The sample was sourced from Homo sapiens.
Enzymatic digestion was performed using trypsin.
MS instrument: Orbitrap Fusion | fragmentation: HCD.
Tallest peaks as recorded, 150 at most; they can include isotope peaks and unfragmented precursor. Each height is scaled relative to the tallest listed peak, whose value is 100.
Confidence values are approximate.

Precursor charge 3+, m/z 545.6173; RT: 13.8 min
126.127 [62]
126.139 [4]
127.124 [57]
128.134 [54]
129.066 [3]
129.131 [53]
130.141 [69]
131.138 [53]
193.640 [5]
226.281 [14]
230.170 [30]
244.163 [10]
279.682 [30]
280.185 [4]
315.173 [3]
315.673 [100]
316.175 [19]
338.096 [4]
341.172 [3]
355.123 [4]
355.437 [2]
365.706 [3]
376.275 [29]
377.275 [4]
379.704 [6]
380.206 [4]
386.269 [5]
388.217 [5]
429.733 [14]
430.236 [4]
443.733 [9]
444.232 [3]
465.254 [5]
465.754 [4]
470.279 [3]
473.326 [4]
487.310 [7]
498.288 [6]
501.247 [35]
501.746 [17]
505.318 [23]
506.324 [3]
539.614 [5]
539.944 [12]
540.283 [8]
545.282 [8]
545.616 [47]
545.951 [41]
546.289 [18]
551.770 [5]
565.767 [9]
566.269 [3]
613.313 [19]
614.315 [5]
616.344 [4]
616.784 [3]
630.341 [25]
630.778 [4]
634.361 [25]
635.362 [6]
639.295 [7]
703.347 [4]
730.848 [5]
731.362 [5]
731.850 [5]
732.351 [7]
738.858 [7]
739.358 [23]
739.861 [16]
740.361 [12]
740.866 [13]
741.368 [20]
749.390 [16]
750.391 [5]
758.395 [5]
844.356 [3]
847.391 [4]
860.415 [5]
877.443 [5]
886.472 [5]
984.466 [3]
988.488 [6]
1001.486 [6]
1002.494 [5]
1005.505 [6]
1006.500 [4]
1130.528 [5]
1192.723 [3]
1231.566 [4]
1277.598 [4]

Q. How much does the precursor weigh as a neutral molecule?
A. Applying (m/z − 1.00728) × 3 yields 1633.830 Da.

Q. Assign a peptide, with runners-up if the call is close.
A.
  (tmt)-REDQQDEEK(tmt) (0.99)

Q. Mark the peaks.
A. 126.127 = reporter ion | 127.124 = reporter ion | 128.134 = reporter ion | 129.131 = reporter ion | 130.141 = reporter ion | 131.138 = reporter ion | 193.640 = b1++ | 230.170 = tag ion | 315.673 = b3++ | 316.175 = b3++ isotope | 376.275 = y1 | 377.275 = y1 isotope | 379.704 = b4++ | 380.206 = b4++ isotope | 386.269 = b1 | 443.733 = b5++ | 444.232 = b5++ isotope | 487.310 = y2-H2O | 498.288 = b2-NH3 | 501.247 = b6++ | 501.746 = b6++ isotope | 505.318 = y2 | 506.324 = y2 isotope | 539.614 = precursor-H2O+++ | 539.944 = precursor-NH3+++ | 540.283 = precursor-NH3+++ isotope | 545.616 = precursor+++ | 545.951 = precursor+++ isotope | 546.289 = precursor+++ 2nd isotope | 551.770 = y7-H2O++ | 565.767 = b7++ | 566.269 = b7++ isotope | 613.313 = b3-NH3 | 614.315 = b3-NH3 isotope | 616.344 = y3-H2O | 616.784 = y8-NH3++ | 630.341 = b3 | 634.361 = y3 | 635.362 = y3 isotope | 741.368 = b4-NH3 | 749.390 = y4 | 750.391 = y4 isotope | 758.395 = b4 | 860.415 = y5-NH3 | 877.443 = y5 | 984.466 = b6-NH3 | 1001.486 = b6 | 1002.494 = b6 isotope | 1005.505 = y6 | 1006.500 = y6 isotope | 1130.528 = b7 | 1231.566 = y8-H2O

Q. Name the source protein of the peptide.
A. Zinc finger CCCH domain-containing protein 13 (ZC3H13, Q5T200), residues 1480 to 1488.